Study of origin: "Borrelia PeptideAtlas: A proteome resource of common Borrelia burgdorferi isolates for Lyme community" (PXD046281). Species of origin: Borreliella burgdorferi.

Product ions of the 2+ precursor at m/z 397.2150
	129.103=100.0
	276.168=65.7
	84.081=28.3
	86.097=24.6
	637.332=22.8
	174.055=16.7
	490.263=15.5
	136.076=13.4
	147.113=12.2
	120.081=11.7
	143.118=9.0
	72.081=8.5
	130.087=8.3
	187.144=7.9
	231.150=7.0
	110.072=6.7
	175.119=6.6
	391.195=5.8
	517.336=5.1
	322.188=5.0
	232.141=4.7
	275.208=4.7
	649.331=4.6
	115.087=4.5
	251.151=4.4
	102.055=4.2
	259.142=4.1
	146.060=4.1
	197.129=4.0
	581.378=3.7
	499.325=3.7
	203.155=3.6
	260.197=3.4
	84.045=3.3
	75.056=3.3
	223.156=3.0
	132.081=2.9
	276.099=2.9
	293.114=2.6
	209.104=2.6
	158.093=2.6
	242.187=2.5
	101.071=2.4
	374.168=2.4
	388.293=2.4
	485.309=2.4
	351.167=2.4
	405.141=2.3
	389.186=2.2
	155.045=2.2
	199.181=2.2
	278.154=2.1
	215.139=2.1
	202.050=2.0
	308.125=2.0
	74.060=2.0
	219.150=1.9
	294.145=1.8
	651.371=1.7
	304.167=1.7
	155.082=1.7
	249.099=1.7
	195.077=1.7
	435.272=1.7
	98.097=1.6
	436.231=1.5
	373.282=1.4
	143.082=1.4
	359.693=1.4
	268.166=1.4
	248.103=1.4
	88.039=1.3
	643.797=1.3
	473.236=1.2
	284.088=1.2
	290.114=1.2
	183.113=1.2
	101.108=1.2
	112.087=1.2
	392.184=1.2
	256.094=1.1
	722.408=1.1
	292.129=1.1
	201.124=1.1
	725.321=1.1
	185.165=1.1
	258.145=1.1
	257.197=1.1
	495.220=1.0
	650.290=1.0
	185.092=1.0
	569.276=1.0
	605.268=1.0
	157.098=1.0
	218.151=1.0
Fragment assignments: 175.119 y1 +R | 490.263 y4 +SN(+0.98)L | 637.332 y5 +F | 157.098 b2 +GV | 304.167 b3 +F | 391.195 b4 +S | 158.093 y1-17 | 473.236 y4-17 | 129.103 a2 | 276.168 a3 | 72.081 V immonium | 86.097 L/I immonium | 112.087 R-17 immonium | 120.081 F immonium
Suggested sequence: GVFSN(+0.98)LR 95%
Modifications: deamidation on N5
Theoretical neutral mass: 792.4130 Da
Precursor error: +3.1 ppm
Explained intensity: 50%
Backbone bonds with an ion: 4 of 6
Measured neutral mass: 792.415 Da